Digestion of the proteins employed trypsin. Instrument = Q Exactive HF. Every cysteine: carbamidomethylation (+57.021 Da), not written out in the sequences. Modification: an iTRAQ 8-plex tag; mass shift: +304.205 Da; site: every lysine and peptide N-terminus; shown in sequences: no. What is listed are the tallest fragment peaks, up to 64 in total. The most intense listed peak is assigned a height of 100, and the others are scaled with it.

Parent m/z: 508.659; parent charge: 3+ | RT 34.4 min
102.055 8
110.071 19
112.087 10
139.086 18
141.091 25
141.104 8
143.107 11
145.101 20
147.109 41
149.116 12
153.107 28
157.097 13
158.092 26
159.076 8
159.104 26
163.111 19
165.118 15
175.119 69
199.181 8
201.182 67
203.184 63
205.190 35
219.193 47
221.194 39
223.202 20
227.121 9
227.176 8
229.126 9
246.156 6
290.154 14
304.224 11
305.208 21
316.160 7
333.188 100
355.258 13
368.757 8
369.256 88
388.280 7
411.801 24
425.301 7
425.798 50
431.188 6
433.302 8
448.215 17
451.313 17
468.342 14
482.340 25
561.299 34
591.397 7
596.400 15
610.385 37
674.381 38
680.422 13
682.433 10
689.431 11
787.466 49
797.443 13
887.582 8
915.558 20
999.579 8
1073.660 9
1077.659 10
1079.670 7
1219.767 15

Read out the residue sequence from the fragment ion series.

Precursor m/z = 508.659, charge = 3+, neutral mass = 1522.955 Da.

y ions in order from the C-terminus, measured from water plus a proton (19.018):
y1 175.119: +156.101 = R
y2 246.156: +71.037 = A
y3 333.188: +87.032 = S
y4 448.215: +115.027 = D
y5 561.299: +113.084 = L/I
y6 674.381: +113.082 = L/I
y7 787.466: +113.085 = L/I
Subtract the last y ion from the whole peptide (MH+): 736.50 = K(+304.21) with the terminal +304.21

Calculated mass 1522.966 Da; matched peptide KLILDSAR. The mass differences alone cannot distinguish L from I.

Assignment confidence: 99%
Fragment annotation:
175.12  y(1)
246.16  y(2)
333.19  y(3)
448.22  y(4)
561.30  y(5)
674.38  y(6)
787.47  y(7)
369.26  b(1)(2+)
425.80  b(2)(2+)
482.34  b(3)(2+)
596.40  b(5)(2+)
158.09  y(1)-NH3
229.13  y(2)-NH3
316.16  y(3)-NH3
431.19  y(4)-NH3
112.09  R-NH3 immonium